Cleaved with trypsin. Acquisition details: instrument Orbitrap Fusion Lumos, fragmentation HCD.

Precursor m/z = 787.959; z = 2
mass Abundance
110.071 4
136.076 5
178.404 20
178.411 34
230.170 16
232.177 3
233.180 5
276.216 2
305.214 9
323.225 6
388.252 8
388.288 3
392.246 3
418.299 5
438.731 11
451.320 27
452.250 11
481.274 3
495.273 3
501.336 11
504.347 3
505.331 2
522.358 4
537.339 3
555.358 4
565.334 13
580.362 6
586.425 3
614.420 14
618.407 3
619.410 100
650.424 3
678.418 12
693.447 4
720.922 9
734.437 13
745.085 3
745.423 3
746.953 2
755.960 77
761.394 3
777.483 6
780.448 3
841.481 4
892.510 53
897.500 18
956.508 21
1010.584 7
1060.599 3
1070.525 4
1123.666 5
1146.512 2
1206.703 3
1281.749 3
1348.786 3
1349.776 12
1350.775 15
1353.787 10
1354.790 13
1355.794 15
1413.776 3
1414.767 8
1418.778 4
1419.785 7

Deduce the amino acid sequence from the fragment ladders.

Neutral precursor mass: 1573.903 Da, from m/z 787.959 at charge 2+.

y fragments, read from the C-terminus, starting with one water and one proton (19.018):
y1 451.320: +432.302 = K(+304.21)
y2 522.358: +71.038 = A
y3 619.410: +97.052 = P
y4 734.437: +115.027 = D
y5 897.500: +163.063 = Y
y6 1010.584: +113.084 = L/I
y7 1123.666: +113.082 = L/I
Taking the last y ion from MH+ leaves 451.24 = M(+15.99) with the terminal +304.21

b series, reading in from the N-terminus, initial value a proton (1.007):
b1 452.250: +451.243 = M(+15.99) with the terminal +304.21
b2 565.334: +113.084 = L/I
b3 678.418: +113.084 = L/I
b4 841.481: +163.063 = Y
b5 956.508: +115.027 = D
The last b ion falls 600.39 short of MH+ minus water, which corresponds to residues left unassigned

The matched sequence, (tmtpro)-M(ox)LIYDPAK(tmtpro), has a theoretical mass of 1573.903 Da. The ladders do not distinguish L from I.

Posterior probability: 99%
Fragment annotation: 451.320: y1, 522.358: y2, 619.410: y3, 734.437: y4, 897.500: y5, 1010.584: y6, 1123.666: y7, 452.250: b1, 565.334: b2, 678.418: b3, 841.481: b4, 956.508: b5, 504.347: y2-H2O, 505.331: y2-NH3, 501.336: b2-CH4SO, 614.420: b3-CH4SO, 777.483: b4-CH4SO, 892.510: b5-CH4SO, 1060.599: b7-CH4SO, 537.339: a2, 650.424: a3, 755.960: prec-CH4SO²⁺, 136.076: immonium Y, 305.214: tag ion